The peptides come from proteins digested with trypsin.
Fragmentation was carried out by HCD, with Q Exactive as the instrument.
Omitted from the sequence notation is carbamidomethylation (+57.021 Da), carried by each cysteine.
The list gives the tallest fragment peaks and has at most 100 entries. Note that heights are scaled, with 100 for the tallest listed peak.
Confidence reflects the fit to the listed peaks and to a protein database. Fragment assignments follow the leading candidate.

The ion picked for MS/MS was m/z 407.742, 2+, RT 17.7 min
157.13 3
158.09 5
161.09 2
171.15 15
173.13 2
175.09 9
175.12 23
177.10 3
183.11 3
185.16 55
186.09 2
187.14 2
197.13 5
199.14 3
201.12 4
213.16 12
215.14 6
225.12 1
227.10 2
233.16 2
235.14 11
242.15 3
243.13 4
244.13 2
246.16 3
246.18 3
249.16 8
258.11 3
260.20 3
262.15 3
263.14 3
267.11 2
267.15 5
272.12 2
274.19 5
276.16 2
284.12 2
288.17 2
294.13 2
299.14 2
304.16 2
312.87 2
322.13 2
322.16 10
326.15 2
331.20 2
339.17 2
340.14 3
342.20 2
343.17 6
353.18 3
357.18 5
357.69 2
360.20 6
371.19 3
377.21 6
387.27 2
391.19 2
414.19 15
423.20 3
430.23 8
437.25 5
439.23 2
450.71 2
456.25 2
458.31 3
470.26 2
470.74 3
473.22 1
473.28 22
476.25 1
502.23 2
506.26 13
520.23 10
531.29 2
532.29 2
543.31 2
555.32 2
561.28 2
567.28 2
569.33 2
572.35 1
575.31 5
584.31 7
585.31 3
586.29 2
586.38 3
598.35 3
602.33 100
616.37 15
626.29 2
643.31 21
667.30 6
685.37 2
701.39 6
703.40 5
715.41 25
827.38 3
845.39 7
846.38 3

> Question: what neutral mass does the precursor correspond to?
813.469 Da. Working: subtract the proton mass 1.00728 from the m/z, then multiply by 2.

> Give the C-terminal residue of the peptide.
Arginine, symbol R.

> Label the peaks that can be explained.
y1 +R (175.12) | y2 +A (246.16) | y3 +N (360.20) | y4 +I (473.28) | y5 +E (602.33) | y6 +I (715.41) | b2 +VI (213.16) | b3 +E (342.20) | b5 +IN (569.33) | y1-17 (158.09) | y3-17 (343.17) | y4-17 (456.25) | y5-18 (584.31) | y5-17 (585.31) | a2 (185.16) | int NA (186.09) | int IE-28 (215.14) | int IE-18 (225.12) | int IE (243.13) | int EIN-18 (339.17) | int EIN (357.18) | int IEIN (470.26)

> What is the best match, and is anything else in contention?
#1 VIEINAR (confidence 99%)

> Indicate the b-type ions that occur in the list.
b2, b3 and b5.

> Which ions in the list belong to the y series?
y1, y2, y3, y4, y5 and y6.

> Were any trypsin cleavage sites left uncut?
Missed cleavages: none.

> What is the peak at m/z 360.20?
That peak, m/z 360.20, is y3: the last 3 residues (NAR), charge 1+.